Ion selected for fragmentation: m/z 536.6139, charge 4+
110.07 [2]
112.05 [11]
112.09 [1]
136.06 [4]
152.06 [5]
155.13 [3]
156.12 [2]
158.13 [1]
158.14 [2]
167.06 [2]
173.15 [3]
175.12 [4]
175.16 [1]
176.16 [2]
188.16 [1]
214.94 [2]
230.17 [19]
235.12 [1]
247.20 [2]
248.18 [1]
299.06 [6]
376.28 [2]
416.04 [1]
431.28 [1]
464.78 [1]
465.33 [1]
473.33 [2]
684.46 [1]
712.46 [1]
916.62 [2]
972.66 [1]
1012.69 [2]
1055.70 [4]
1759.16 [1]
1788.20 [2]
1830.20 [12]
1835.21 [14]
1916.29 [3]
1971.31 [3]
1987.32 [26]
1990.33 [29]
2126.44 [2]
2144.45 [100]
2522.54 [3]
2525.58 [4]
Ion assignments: 376.28 -> y1 +K[+229.1629], 473.33 -> y2 +P, 465.33 -> y4++ +VK[+229.1629], 1012.69 -> y5-H2O, 230.17 -> intact tag
What it could be:
1) [+229.1629]-K[+229.1629]VSVQLTVK[+229.1629]PK[+229.1629] (confidence 90%)
Mods: a TMT 6/10/11-plex tag on the N-terminus, a TMT 6/10/11-plex tag on K1, a TMT 6/10/11-plex tag on K9 and a TMT 6/10/11-plex tag on K11
Monoisotopic mass: 2142.4275 Da
Mass error: -0.5 ppm
Backbone bonds with an ion: 3 of 10
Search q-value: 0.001
Source protein: Probable oxidoreductase PXDNL (PXDNL, A1KZ92)
Neutral mass: 2142.426 Da

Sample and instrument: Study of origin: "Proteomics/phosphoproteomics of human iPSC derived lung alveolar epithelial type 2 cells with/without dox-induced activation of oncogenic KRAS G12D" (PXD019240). Sample: Homo sapiens. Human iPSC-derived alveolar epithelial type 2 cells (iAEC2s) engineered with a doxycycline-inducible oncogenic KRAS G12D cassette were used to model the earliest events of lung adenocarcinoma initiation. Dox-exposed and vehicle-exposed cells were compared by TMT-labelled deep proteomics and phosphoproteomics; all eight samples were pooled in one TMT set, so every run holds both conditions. Recorded for this sample: strain: iPSC line with NKX2-1 GFP and SFTPC tdTomato reporters; material: iPSC-derived alveolar epithelial type 2 cells; genotype: doxycycline-inducible KRAS G12D in AAVS1; extract: phosphopeptide enrichment; tmt mix: doxycycline vs vehicle. Digestion protease: trypsin. Acquisition instrument: Q Exactive HF-X. The software merged each recognised isotope cluster into one peak at charge 1.